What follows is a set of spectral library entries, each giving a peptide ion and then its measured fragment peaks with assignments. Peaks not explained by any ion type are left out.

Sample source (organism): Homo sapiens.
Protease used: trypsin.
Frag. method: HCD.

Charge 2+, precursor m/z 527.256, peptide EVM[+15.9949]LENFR
1) 102.056,0.04 a1
2) 120.081,0.14 F immonium
3) 158.093,0.03 y1-NH3
4) 175.119,0.28 y1
5) 201.124,0.39 a2
6) 211.108,0.04 b2-H2O
7) 229.118,0.09 b2
8) 322.188,0.11 y2
9) 358.143,0.99 b3-H2O
10) 376.154,0.05 b3
11) 381.200,0.33 y6-CH4SO++
12) 404.687,0.03 y6-NH3++
13) 413.200,0.18 y6++
14) 436.231,0.54 y3
15) 495.256,0.03 p-CH4SO++
16) 547.265,0.09 y4-H2O
17) 565.274,0.97 y4
18) 661.333,0.03 y5-NH3
19) 678.358,1.00 y5
20) 761.396,0.35 y6-CH4SO
21) 825.394,0.44 y6
Match confidence: confident, 99%

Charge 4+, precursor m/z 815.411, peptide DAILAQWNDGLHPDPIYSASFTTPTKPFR
1) 101.071,0.13 Q immonium
2) 110.072,0.16 H immonium
3) 120.081,0.36 F immonium
4) 136.076,0.48 Y immonium
5) 157.133,0.13 AI-CO internal
6) 159.077,0.18 a2
7) 159.092,0.24 W immonium
8) 175.119,0.19 y1
9) 185.129,0.11 AI internal
10) 187.071,0.41 b2
11) 199.180,0.14 IL-CO internal
12) 200.103,0.14 AQ internal
13) 217.133,0.33 PF-CO internal
14) 227.175,0.15 IL internal
15) 245.128,0.40 PF internal
16) 272.161,0.14 a3
17) 300.155,1.00 b3
18) 313.187,0.10 LAQ internal
19) 373.222,0.18 y6++
20) 413.240,0.18 b4
21) 419.240,0.20 y3
22) 484.278,0.10 b5
23) 745.437,0.61 y6
24) 751.887,0.09 y13++
25) 846.485,0.22 y7
26) 856.953,0.18 y15++
27) 947.536,0.32 y8
28) 949.483,0.10 y25+++
29) 962.993,0.26 y17++
30) 1031.527,0.10 y18++
31) 1094.608,0.14 y9
32) 1181.633,0.22 y10
33) 1339.714,0.09 y12
Match confidence: confident, 99%

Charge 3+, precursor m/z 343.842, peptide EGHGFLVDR
1) 102.056,0.02 a1
2) 110.072,0.07 H immonium
3) 112.087,0.02 R-NH3 immonium
4) 120.081,0.14 F immonium
5) 158.093,0.07 y1-NH3
6) 167.093,0.01 GH-CO internal
7) 175.119,0.61 y1
8) 187.108,0.02 VD-CO internal
9) 195.088,0.04 GH internal
10) 195.111,0.03 y3++
11) 215.103,0.02 VD internal
12) 272.135,0.01 y2-H2O
13) 273.119,0.10 y2-NH3
14) 290.146,0.68 y2
15) 306.120,0.09 b3-H2O
16) 324.130,0.01 b3
17) 342.157,0.01 HGF internal
18) 363.141,0.30 b4-H2O
19) 372.188,0.03 y3-NH3
20) 381.152,0.05 b4
21) 389.215,1.00 y3
22) 399.178,0.01 GHGF internal
23) 500.226,0.05 a5
24) 502.299,0.10 y4
25) 510.210,0.60 b5-H2O
26) 528.220,0.12 b5
27) 613.311,0.02 a6
28) 623.295,0.15 b6-H2O
29) 641.305,0.07 b6
30) 706.389,0.03 y6
Match confidence: confident, 99%

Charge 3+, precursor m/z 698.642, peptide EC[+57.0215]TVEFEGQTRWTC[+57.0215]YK
1) 101.071,0.08 Q immonium
2) 102.055,0.18 a1
3) 120.081,0.47 F immonium
4) 129.102,0.21 y1-H2O
5) 130.086,0.24 y1-NH3
6) 133.043,0.07 C(cam) immonium
7) 136.076,0.55 Y immonium
8) 147.076,0.09 y2-NH3++
9) 147.113,0.24 y1
10) 173.128,0.41 TV-CO internal
11) 201.123,0.23 TV internal
12) 229.117,0.06 VE internal
13) 262.085,0.09 a2
14) 272.069,0.16 b2-H2O
15) 290.079,0.18 b2
16) 310.174,0.10 y2
17) 373.118,0.21 b3-H2O
18) 600.283,0.18 y9++
19) 600.786,0.20 y9++ 13C
20) 664.805,0.27 y10++
21) 738.341,0.73 y11++
22) 793.856,0.33 y12-H2O++
23) 802.860,1.00 y12++
24) 852.394,0.37 y13++
25) 902.919,0.50 y14++
Match confidence: confident, 99%